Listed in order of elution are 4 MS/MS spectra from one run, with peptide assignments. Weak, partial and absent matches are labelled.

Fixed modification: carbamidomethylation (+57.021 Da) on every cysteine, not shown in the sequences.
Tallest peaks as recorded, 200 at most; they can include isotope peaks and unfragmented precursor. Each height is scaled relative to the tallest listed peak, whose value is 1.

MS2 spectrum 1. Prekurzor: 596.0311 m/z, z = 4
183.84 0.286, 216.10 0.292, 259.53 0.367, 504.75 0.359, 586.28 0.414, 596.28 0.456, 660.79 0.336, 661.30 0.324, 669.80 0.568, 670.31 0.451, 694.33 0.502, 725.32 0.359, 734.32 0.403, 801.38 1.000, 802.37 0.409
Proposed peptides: {"KNEVDTNIESNENSIHESGHK": "90%"}
Calculated mass: 2380.0891 Da
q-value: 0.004
Ion assignments:
216.10,internal-TN
504.75,y9²⁺
586.28,b5
660.79,y12-H2O²⁺
669.80,y12²⁺
694.33,y6
725.32,y13-H2O²⁺
734.32,y13²⁺
801.38,b7
802.37,b7 iso1

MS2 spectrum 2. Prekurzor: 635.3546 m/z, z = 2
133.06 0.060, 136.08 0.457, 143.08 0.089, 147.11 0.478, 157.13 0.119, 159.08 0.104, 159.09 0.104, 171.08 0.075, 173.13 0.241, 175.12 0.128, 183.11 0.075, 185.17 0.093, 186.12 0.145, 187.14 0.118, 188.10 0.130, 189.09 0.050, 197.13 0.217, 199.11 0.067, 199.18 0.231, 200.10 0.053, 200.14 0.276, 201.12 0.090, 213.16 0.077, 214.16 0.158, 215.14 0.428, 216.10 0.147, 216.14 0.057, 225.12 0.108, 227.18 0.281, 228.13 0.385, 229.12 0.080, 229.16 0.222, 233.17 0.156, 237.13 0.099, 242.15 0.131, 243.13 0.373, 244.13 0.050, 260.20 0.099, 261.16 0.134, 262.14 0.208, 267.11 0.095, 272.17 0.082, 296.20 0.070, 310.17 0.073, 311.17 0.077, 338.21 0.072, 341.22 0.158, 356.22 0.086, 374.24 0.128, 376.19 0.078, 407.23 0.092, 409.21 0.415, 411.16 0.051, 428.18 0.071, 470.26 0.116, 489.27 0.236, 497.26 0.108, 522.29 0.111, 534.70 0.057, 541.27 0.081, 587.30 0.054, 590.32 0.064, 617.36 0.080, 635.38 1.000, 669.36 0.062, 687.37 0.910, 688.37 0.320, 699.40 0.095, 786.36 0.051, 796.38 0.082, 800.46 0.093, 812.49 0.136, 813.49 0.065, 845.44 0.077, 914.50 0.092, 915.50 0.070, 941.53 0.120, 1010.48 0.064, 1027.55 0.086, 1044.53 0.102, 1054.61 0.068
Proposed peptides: {"ELLNIPTN[Deamidated]NIK": "85%"}
Calculated mass: 1268.6976 Da
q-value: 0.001
Ion assignments:
147.11,y1
215.14,a2
216.14,a2 iso1
225.12,b2-H2O
243.13,b2
260.20,y2
338.21,b3-H2O
341.22,internal-LLN
356.22,b3
374.24,y3
428.18,internal-PTN[Deamidated]N
470.26,b4
489.27,y4
541.27,internal-PTN[Deamidated]NI
590.32,y5
669.36,y6-H2O
687.37,y6
688.37,y6 iso1
800.46,y7
914.50,y8
915.50,y8 iso1

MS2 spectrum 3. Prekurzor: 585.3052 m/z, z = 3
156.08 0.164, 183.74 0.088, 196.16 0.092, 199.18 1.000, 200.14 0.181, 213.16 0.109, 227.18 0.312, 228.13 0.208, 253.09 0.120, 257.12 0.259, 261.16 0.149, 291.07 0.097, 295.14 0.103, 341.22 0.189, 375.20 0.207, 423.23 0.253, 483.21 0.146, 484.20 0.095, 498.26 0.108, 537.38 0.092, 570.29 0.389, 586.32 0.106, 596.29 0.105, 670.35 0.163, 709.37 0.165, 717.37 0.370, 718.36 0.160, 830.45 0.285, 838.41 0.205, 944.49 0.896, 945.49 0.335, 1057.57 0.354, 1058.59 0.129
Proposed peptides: {"DHMVLLEFVTAAGITH": "99%"}
Calculated mass: 1752.8869 Da
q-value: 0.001
Ion assignments:
156.08,y1
253.09,b2
257.12,y2
483.21,b4
498.26,y5
596.29,b5
670.35,y7
709.37,b6
838.41,b7

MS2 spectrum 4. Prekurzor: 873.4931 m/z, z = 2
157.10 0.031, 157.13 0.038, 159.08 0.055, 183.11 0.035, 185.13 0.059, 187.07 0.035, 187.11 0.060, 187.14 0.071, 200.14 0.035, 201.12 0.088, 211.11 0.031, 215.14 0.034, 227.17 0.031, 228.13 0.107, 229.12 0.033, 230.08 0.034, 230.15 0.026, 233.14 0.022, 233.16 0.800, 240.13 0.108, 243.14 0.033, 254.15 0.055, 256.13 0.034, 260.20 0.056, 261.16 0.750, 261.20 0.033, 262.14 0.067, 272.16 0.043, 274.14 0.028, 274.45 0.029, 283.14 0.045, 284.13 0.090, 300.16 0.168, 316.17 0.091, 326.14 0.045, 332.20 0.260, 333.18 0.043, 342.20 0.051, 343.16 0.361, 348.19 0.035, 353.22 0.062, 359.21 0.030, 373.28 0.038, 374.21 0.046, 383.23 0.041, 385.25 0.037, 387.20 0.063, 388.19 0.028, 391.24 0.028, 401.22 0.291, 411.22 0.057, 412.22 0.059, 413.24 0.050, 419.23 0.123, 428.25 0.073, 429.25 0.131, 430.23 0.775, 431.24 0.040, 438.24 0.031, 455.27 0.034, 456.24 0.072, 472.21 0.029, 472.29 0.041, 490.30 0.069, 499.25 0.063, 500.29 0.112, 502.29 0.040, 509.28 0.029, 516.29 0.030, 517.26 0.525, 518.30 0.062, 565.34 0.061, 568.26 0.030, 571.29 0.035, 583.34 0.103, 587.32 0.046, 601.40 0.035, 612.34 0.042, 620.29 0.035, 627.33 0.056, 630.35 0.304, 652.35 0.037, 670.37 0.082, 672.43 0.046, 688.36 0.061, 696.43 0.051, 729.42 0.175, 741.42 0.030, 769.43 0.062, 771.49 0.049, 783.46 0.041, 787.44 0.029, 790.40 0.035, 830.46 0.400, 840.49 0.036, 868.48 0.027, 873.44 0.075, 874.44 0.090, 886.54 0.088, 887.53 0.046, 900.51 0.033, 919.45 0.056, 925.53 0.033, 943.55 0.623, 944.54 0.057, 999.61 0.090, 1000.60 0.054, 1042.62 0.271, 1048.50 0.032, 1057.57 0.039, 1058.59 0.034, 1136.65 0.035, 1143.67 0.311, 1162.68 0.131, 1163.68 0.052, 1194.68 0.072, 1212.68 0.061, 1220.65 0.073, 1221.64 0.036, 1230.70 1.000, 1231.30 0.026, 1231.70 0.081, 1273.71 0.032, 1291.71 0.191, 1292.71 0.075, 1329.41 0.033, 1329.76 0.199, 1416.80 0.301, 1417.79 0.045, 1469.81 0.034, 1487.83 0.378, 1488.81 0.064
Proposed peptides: {"LADLLYNN[Deamidated]NLIDLIK": "20%", "LADLLYNNN[Deamidated]LIDLIK": "20%"}
Same sequence; the site is what is uncertain.
Ion assignments (first sequence):
157.13,a2
185.13,b2
260.20,y2
272.16,a3
300.16,b3
373.28,y3
413.24,b4
472.29,y8²⁺
601.40,y5
925.53,y8-H2O
943.55,y8
1057.57,y9
1058.59,y9 iso1
1220.65,y10

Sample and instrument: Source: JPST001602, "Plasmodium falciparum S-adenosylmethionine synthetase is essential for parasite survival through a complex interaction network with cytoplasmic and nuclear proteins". Enzyme used for proteolysis: trypsin. For these spectra the fragmentation method was HCD.